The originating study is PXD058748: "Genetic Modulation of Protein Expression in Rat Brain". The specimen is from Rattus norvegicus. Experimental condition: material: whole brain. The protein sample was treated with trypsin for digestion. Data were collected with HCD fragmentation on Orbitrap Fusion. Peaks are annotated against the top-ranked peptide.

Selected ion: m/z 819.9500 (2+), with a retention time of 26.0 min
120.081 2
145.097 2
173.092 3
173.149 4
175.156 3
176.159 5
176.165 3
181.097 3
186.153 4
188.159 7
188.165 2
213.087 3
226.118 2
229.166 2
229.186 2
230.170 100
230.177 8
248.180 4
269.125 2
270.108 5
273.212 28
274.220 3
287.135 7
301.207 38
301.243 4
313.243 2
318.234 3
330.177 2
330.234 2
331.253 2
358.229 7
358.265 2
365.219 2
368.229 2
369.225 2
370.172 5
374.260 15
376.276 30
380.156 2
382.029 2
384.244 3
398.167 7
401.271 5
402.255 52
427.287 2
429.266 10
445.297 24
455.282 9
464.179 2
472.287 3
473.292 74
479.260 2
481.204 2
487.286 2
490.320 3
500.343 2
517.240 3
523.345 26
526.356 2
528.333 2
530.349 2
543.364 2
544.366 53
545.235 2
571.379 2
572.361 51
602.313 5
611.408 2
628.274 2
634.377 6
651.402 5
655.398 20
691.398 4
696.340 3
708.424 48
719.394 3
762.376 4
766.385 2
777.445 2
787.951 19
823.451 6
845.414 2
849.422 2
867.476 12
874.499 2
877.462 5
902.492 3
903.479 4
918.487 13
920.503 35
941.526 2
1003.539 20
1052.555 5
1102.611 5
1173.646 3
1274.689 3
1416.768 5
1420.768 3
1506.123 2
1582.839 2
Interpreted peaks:
120.081 immonium F
145.097 int(TA-CO)
173.092 int(TA)
213.087 int(PD)
230.170 tag ion
270.108 int(PDG)
273.212 a1
301.207 b1
358.265 y1-H2O
374.260 a2
376.276 y1
384.244 b2-H2O
398.167 int(PDGQ)
402.255 b2
445.297 a3
455.282 b3-H2O
473.292 b3
523.345 y2
544.366 a4
545.235 int(PDGQF)
572.361 b4
634.377 y3-NH3
651.402 y3
655.398 b5-CH4SO
691.398 y4-NH3
708.424 y4
719.394 b5
787.951 prec-CH4SO^2+
823.451 y5
867.476 b7-CH4SO
902.492 y6-H2O
903.479 y6-NH3
920.503 y6
1003.539 y7-CH4SO
1052.555 b9-CH4SO
1102.611 y8-CH4SO
1173.646 y9-CH4SO
1274.689 y10-CH4SO
Suggested sequence: (+229.16)-ATAVM(+15.99)PDGQFK(+229.16) 0.99
PTMs: a TMT 6/10/11-plex tag on the N-terminus, oxidation on M5 and a TMT 6/10/11-plex tag on K11
Molecular formula: C67[13C]8H121N15[15N]2O21S
Monoisotopic mass: 1637.8853 Da
Mass error: +0.1 ppm
Bonds covered: 10 of 10
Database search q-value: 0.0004